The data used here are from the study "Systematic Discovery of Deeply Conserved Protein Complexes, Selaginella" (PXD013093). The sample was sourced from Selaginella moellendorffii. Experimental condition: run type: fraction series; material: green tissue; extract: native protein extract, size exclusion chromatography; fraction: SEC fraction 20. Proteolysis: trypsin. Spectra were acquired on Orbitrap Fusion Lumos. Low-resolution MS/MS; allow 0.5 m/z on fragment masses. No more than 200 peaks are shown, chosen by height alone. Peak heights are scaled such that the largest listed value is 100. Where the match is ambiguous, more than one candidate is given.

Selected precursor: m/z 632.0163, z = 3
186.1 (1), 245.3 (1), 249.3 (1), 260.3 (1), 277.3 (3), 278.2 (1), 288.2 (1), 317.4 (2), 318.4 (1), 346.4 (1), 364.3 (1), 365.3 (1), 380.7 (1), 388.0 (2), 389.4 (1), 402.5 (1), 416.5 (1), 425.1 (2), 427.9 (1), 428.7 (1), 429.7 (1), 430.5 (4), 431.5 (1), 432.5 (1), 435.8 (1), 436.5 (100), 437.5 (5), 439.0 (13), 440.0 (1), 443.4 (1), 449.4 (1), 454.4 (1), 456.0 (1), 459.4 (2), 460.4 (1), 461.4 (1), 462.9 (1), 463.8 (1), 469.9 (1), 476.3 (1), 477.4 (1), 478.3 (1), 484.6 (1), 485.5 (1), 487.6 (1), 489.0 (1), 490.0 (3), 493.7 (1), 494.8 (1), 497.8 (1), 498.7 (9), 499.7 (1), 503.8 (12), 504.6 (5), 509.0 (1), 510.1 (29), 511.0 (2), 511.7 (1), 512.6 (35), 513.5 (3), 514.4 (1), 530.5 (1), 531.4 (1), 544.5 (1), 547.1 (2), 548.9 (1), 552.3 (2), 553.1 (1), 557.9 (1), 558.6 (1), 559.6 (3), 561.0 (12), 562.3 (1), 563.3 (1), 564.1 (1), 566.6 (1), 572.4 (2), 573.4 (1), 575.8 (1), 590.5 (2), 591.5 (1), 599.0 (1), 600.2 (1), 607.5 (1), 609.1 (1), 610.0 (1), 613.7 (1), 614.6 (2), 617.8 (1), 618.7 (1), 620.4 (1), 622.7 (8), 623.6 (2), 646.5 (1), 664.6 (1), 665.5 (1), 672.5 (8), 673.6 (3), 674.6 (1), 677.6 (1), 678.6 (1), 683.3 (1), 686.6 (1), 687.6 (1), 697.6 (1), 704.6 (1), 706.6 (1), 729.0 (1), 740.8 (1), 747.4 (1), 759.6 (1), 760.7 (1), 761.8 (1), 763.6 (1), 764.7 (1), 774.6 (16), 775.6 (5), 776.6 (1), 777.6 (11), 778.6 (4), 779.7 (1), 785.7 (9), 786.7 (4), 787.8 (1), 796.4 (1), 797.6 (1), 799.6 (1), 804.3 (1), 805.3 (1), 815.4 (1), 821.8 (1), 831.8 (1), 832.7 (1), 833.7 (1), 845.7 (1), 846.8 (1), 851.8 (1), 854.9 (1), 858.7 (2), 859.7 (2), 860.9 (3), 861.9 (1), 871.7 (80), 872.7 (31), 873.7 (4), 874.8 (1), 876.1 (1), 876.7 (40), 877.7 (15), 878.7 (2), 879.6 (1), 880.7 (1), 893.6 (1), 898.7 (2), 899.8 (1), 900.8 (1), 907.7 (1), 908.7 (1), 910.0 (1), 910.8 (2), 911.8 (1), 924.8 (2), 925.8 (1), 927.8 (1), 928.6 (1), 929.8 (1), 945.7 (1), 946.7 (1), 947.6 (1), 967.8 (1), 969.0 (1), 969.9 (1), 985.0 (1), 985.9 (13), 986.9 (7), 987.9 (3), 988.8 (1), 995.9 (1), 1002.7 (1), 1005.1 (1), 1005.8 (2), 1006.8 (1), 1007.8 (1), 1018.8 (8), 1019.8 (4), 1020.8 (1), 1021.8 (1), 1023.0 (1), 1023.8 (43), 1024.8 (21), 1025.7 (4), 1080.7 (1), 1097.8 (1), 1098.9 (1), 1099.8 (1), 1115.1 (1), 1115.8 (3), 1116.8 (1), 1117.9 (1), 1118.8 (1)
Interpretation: EHLNLGLVFPPFQNIR (90%)
Mods: none | Calculated monoisotopic mass: 1893.0261 Da | Precursor error: +0.5 ppm | Share of listed intensity explained: 69% | Bond coverage: 5 of 15 | Measured neutral mass: 1893.027 Da
What each peak is:
mz,ion
436.5,y7++
439.0,b8++
510.1,y8++
512.6,b9++
559.6,y9++
561.0,b10++
774.6,y6
775.6,y6 M+1
777.6,b7
778.6,b7 M+1
860.9,b15++
871.7,y7
872.7,y7 M+1
876.7,b8
877.7,b8 M+1
1005.8,b9-H2O
1006.8,b9-H2O M+1
1018.8,y8
1019.8,y8 M+1
1023.8,b9
1024.8,b9 M+1